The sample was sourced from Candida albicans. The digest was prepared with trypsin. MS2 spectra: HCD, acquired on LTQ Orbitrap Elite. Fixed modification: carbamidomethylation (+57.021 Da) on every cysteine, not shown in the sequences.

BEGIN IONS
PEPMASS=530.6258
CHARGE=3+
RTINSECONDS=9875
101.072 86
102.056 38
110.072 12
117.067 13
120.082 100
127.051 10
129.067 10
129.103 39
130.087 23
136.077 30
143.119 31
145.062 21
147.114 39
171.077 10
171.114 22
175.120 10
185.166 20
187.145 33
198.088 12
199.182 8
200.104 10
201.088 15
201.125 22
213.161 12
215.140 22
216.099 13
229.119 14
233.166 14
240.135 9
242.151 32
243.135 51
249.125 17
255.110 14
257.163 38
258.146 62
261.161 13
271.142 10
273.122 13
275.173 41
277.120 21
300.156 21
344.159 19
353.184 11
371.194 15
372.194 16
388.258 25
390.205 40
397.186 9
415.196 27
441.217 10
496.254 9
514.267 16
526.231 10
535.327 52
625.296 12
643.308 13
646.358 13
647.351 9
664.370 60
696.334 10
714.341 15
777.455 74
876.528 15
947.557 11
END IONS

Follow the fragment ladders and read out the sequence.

With m/z 530.6258 and charge 3+, the precursor has a neutral mass of 1588.856 Da.

y series, C-terminal end first, starting from the mass of water plus a proton (19.018):
y1 147.114: +128.096 = K
y2 275.173: +128.059 = Q
y3 388.258: +113.085 = L/I
y4 535.327: +147.069 = F
y5 664.370: +129.043 = E
y6 777.455: +113.085 = L/I
y7 876.528: +99.073 = V
y8 947.557: +71.029 = A
Spacing between the final y ion and MH+: 642.31 = an unassigned stretch

From the N-terminus, the b series, with one proton (1.007) as its origin:
b2 145.062: +144.055 = a gap that may be G + S (this step gives no order)
b3 273.122: +128.060 = Q
b4 344.159: +71.037 = A
b5 415.196: +71.037 = A
b6 514.267: +99.071 = V
b7 643.308: +129.041 = E
b8 714.341: +71.033 = A

These singly charged ions give only part of the sequence: [144.055]QAAVEAVLEFLQK. L stands for leucine or isoleucine, which have the same mass.

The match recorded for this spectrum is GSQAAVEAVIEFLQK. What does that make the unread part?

Gap 144.055 -> GS (144.053)
Whole peptide: calculated 1588.846 Da, measured 1588.856.

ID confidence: near certain, 99%
Annotation: [(101.07, "Q immonium"), (102.06, "E immonium"), (117.07, "a2"), (120.08, "F immonium"), (127.05, "b2-H2O"), (129.10, "y1-H2O"), (130.09, "y1-NH3"), (143.12, "AV-CO internal"), (145.06, "b2"), (147.11, "y1"), (171.11, "AV internal"), (185.17, "VI-CO internal"), (198.09, "SQ-H2O internal"), (200.10, "QA internal"), (201.09, "EA internal"), (201.13, "VE-CO internal"), (213.16, "VI internal"), (215.14, "IE-CO internal"), (216.10, "SQ internal"), (229.12, "VE internal"), (233.17, "FL-CO internal"), (242.15, "LQ internal"), (243.14, "IE internal"), (249.13, "EF-CO internal"), (255.11, "b3-H2O"), (257.16, "y2-H2O"), (258.15, "y2-NH3"), (261.16, "FL internal"), (271.14, "QAA internal"), (273.12, "b3"), (275.17, "y2"), (277.12, "EF internal"), (300.16, "AVE internal"), (344.16, "b4"), (371.19, "AAVE internal"), (372.19, "IEF-H2O internal"), (388.26, "y3"), (390.21, "IEF internal"), (397.19, "b5-H2O"), (415.20, "b5"), (496.25, "b6-H2O"), (514.27, "b6"), (535.33, "y4"), (625.30, "b7-H2O"), (643.31, "b7"), (646.36, "y5-H2O"), (664.37, "y5"), (696.33, "b8-H2O"), (714.34, "b8"), (777.46, "y6"), (876.53, "y7"), (947.56, "y8")]